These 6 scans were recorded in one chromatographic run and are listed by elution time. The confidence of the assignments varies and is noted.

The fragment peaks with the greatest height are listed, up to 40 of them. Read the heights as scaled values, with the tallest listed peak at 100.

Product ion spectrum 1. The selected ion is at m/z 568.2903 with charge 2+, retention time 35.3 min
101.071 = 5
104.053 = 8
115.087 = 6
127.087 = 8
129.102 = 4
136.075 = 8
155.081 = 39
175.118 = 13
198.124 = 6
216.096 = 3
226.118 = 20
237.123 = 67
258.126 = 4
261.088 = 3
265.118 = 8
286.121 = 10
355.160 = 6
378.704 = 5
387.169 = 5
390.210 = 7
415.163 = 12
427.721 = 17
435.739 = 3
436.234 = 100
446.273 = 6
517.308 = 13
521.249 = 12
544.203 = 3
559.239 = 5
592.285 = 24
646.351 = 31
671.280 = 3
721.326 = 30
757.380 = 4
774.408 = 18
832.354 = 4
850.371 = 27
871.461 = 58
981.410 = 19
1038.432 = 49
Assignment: TYPQQ(deam)AGTIR
Probability: 0.99
Molecular formula: C49H78N14O17
Annotation:
mz,ion
101.071,immonium Q
136.075,immonium Y
175.118,y1
198.124,internal-PQ-CO
226.118,internal-PQ
237.123,a2
265.118,b2
355.160,internal-PQQ(deam)
378.704,y7-H2O²⁺
427.721,y8-NH3²⁺
436.234,y8²⁺
446.273,y4
517.308,y5
646.351,y6
757.380,y7-NH3
774.408,y7
871.461,y8

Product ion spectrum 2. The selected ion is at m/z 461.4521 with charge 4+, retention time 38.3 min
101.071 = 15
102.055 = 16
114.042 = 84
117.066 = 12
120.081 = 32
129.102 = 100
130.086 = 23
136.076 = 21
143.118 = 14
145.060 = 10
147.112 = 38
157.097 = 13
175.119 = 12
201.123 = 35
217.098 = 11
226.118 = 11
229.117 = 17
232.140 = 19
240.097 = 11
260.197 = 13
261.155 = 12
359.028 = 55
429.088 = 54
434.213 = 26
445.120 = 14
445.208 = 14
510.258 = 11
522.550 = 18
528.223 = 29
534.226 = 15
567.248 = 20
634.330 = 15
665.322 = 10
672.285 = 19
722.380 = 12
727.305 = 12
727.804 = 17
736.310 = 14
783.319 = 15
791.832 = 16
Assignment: SGVEQGPQVDKEQFNK with an iron(III) ion in place of three protons (+52.911 Da); the site is not settled
Probability: 0.40
Annotation:
mz,ion
101.071,immonium Q
102.055,immonium E
117.066,a2
120.081,immonium F
129.102,y1-H2O
130.086,y1-NH3
145.060,b2
147.112,y1
226.118,b3-H2O
261.155,y2
665.322,y5

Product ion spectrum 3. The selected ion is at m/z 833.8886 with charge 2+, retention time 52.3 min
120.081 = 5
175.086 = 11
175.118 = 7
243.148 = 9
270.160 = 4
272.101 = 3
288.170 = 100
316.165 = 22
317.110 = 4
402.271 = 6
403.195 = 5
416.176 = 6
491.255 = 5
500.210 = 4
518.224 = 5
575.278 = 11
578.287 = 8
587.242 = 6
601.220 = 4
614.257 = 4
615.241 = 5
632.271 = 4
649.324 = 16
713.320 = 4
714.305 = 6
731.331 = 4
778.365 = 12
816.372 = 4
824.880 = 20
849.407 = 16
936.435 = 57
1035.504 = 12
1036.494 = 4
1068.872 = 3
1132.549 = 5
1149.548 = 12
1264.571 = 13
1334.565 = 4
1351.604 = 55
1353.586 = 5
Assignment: W(ox)ISDNVSAEASSQTR
Probability: 0.75
Annotation:
mz,ion
175.086,a1
175.118,y1
288.170,a2
316.165,b2
317.110,internal-SDN
403.195,b3
416.176,internal-SDNV
491.255,y4
500.210,b4-H2O
518.224,b4
575.278,y11²⁺
578.287,y5
614.257,b5-H2O
615.241,b5-NH3
632.271,b5
649.324,y6
713.320,b6-H2O
714.305,b6-NH3
731.331,b6
778.365,y7
824.880,p-H2O²⁺
849.407,y8
936.435,y9
1035.504,y10
1149.548,y11
1264.571,y12
1351.604,y13

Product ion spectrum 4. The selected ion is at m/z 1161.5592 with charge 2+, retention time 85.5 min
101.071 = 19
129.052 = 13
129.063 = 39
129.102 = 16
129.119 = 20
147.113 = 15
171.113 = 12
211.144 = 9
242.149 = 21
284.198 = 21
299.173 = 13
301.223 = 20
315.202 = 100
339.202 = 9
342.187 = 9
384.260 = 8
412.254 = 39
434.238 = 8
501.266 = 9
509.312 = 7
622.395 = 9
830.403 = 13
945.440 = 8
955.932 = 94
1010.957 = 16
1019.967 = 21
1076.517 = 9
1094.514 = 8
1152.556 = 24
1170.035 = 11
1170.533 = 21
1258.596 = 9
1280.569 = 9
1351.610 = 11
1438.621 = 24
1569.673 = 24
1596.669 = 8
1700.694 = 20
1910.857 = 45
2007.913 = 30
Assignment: LGIQPIMMSAGELESGNAGEPAK + a sodium ion in place of a proton (+21.982 Da) (site open)
Probability: 0.90
Annotation:
mz,ion
101.071,immonium Q
129.102,y1-H2O
147.113,y1
171.113,b2
211.144,internal-PI
242.149,internal-IQ
284.198,b3
299.173,internal-GIQ
315.202,y3
339.202,internal-IQP
342.187,internal-PIM
384.260,a4
412.254,b4
501.266,y5
509.312,b5
622.395,b6
830.403,y9
955.932,y19²⁺
1010.957,y20-H2O²⁺
1019.967,y20²⁺
1076.517,y21²⁺
1094.514,y11
1152.556,p-H2O²⁺
1280.569,y13
1351.610,y14
1438.621,y15
1569.673,y16
1700.694,y17
1910.857,y19
2007.913,b20

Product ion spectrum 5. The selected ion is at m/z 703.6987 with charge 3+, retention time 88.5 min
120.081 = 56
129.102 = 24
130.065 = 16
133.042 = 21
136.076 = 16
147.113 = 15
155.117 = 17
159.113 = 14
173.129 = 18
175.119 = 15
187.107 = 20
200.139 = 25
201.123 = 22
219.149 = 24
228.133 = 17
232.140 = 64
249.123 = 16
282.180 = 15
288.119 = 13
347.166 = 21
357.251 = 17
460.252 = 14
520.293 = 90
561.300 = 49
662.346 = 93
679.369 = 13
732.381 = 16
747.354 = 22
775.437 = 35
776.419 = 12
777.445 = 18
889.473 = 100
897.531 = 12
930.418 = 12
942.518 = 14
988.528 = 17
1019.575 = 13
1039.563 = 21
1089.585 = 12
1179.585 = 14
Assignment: VSLSEALTGC(cam)TVNLTTLDGR at M+2
Probability: 0.99
Molecular formula: C87H151N25O33S
Annotation:
mz,ion
133.042,immonium C(cam)
159.113,a2
173.129,internal-SL-CO
175.119,y1
187.107,b2
200.139,internal-NL-CO
201.123,internal-SL
228.133,internal-NL
232.140,y2
282.180,b3-H2O
288.119,internal-SEA
347.166,y3
460.252,y4
561.300,y5
662.346,y6
775.437,y7
889.473,y8
988.528,y9
1089.585,y10

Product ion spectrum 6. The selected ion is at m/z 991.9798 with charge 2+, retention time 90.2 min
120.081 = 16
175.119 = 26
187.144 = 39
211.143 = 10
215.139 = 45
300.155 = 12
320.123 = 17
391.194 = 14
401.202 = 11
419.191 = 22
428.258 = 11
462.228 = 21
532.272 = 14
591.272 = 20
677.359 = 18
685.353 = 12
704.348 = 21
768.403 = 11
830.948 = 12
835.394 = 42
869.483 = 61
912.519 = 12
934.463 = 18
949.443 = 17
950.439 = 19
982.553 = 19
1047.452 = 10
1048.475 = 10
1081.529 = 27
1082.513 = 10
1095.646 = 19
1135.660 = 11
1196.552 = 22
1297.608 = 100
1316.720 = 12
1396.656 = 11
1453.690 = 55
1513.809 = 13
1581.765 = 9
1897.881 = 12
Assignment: TLADQGVTDFVMLEATDR at M+1
Probability: 0.99
Molecular formula: C84H136N22O31S
Annotation:
mz,ion
120.081,immonium F
175.119,y1
187.144,a2
215.139,b2
300.155,internal-LAD
391.194,y3
401.202,b4
462.228,y4
532.272,y9-H2O²⁺
591.272,y5
685.353,b7
704.348,y6
835.394,y7
934.463,y8
1048.475,b10
1081.529,y9
1196.552,y10
1297.608,y11
1396.656,y12
1453.690,y13
1581.765,y14

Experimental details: Derived from Marchantia polymorpha. Conditions of this sample: run type: fraction series; material: thallus with rhizoids; pooled conditions: Tak-1, Tak-2, Mpfer-1, Mpmri-1; extract: strong cation exchange fractionation; fraction: SCX fraction 6. The protein sample was treated with trypsin for digestion. Setup: Q Exactive Plus, HCD.